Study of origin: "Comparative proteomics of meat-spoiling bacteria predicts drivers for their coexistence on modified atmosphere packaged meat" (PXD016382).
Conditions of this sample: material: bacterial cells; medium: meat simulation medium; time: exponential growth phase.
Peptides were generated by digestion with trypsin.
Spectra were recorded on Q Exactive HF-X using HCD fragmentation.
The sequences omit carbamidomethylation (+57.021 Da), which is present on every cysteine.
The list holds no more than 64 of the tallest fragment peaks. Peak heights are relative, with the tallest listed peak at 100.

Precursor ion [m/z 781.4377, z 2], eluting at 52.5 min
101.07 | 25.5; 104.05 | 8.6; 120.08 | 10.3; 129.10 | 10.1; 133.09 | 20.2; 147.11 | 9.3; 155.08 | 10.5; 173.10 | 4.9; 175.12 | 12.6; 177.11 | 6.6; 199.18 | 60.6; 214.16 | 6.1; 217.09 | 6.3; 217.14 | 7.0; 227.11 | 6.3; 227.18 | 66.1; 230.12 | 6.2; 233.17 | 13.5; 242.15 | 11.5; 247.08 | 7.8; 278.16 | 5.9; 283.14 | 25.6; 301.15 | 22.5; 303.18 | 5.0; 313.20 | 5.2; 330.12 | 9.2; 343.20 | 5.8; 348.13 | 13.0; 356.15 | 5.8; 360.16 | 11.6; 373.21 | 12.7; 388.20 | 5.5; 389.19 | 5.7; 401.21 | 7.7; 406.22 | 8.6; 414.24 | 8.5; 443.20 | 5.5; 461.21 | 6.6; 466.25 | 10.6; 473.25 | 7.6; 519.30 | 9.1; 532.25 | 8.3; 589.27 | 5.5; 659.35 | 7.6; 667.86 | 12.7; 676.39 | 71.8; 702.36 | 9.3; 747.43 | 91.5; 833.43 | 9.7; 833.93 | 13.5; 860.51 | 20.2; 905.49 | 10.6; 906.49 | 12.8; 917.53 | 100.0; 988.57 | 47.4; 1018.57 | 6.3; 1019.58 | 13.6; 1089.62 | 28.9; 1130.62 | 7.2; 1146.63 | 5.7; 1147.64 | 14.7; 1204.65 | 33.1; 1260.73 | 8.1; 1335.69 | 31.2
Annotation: 101.07: immonium Q; 104.05: immonium M; 175.12: y1; 199.18: a2; 217.09: internal DT; 227.18: b2; 230.12: internal TAG; 242.15: internal AGI; 247.08: internal MD; 303.18: y2; 330.12: internal MDT-H2O; 343.20: internal TAGI; 348.13: internal MDT; 360.16: internal LMD; 461.21: internal LMDT; 466.25: y3; 473.25: b4; 659.35: y5-NH3; 676.39: y5; 702.36: b7; 747.43: y6; 860.51: y7; 917.53: y8; 988.57: y9; 1089.62: y10; 1204.65: y11; 1335.69: y12
Match: ILMDTAGIAPIYQR
Est. probability: 99%
Close rivals: none in contention
Modifications: none
Calculated mass: 1560.8334 Da
Precursor mass error: +17.6 ppm
Explained intensity: 66%
Bond coverage: 11 of 13
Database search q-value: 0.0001
Probable co-eluting peptide: ATQIQLTDAVIQMK, 2+, precursor 780.44. Ions: 147.11: y1; 173.10: b2; 278.16: y2; 301.15: b3; 406.22: y3; 414.24: b4; 519.30: y4; 905.49: y8; 1018.57: y9; 1146.63: y10